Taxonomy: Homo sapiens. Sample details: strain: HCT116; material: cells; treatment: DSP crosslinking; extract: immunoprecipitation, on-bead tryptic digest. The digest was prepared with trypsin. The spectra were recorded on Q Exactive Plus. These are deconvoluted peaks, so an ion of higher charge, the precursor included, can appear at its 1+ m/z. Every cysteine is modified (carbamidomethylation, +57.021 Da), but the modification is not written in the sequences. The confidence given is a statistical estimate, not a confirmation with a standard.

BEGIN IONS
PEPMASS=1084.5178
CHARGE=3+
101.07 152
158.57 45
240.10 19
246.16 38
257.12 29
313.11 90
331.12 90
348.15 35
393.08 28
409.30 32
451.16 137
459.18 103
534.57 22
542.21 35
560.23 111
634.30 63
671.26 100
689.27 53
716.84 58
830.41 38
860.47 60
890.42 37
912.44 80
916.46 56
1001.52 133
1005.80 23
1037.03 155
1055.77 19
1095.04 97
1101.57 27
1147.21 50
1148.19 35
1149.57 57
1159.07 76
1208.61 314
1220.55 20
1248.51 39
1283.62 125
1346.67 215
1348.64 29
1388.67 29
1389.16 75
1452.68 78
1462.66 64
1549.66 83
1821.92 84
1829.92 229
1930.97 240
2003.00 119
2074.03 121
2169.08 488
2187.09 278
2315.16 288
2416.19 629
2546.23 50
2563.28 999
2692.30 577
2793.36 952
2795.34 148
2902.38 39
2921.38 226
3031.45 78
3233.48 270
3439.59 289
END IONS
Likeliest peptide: DSQQTEFTQNAATGLNISRDETVLQEEAR
Confidence in the match: 99%
Monoisotopic mass: 3250.5338 Da; Mass error: -0.7 ppm; Matched intensity: 74%; Bonds covered: 14 of 28; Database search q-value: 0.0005; Source protein: NEDD4-binding protein 1 (N4BP1, O75113); Position in protein: 209-237; Organism: Homo sapiens; Neutral mass: 3250.532 Da; Order not shown by the fragments: D1-Q3, G14-L15, N16-I17, S18-E27, A28-R29
Fragment ions: 101.07 is imm(Q) | 246.16 is y2 | 257.12 is internal-QQ | 313.11 is b3-H2O | 331.12 is b3 | 459.18 is b4 | 542.21 is b5-H2O | 560.23 is b5 | 671.26 is b6-H2O | 689.27 is b6 | 716.84 is y12++ | 830.41 is y14++ | 1001.52 is y18++ | 1037.03 is y19++ | 1149.57 is y21-NH3++ | 1208.61 is y22++ | 1346.67 is y24++ | 1388.67 is y25-NH3++ | 1452.68 is y26-NH3++ | 1829.92 is y16 | 1930.97 is y17 | 2169.08 is y20-H2O | 2187.09 is y20 | 2315.16 is y21 | 2416.19 is y22 | 2546.23 is y23-NH3 | 2563.28 is y23 | 2692.30 is y24 | 2793.36 is y25 | 2921.38 is y26 | 3031.45 is y27-H2O